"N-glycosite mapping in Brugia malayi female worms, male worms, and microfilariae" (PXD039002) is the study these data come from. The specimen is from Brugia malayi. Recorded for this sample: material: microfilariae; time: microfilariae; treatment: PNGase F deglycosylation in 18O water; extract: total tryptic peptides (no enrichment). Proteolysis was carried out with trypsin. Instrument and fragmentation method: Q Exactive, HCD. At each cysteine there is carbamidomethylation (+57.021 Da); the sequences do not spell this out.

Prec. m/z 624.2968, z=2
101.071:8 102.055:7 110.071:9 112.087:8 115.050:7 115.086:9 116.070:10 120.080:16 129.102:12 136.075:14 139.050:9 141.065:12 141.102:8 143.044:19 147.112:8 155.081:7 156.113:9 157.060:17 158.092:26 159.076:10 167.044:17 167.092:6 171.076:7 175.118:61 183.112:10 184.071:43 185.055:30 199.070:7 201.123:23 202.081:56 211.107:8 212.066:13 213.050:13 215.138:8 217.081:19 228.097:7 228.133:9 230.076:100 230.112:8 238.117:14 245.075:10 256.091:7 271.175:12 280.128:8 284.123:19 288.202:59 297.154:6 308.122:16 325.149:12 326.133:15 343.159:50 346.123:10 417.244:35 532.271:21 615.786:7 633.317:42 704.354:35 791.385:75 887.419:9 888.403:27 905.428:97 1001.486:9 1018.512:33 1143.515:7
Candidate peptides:
1. NDLNSATDELR (prob. 99%)
Modified residues: none
Elemental formula: C49H82N16O22
Calculated monoisotopic mass: 1246.5790 Da
Neutral mass: 1246.579 Da
What each peak is:
immonium E	102.06
immonium R-NH3	112.09
int(SA-H2O)	141.07
y1-NH3	158.09
int(SA)	159.08
y1	175.12
int(TD-H2O)	199.07
a2	202.08
b2-H2O	212.07
b2-NH3	213.05
int(TD)	217.08
int(LN)	228.13
b2	230.08
int(DE)	245.08
y2-NH3	271.18
y2	288.20
b3-H2O	325.15
b3-NH3	326.13
b3	343.16
int(TDE)	346.12
y3	417.24
y4	532.27
parent-NH3^2+	615.79
y5	633.32
y6	704.35
y7	791.39
y8-H2O	887.42
y8-NH3	888.40
y8	905.43
y9-NH3	1001.49
y9	1018.51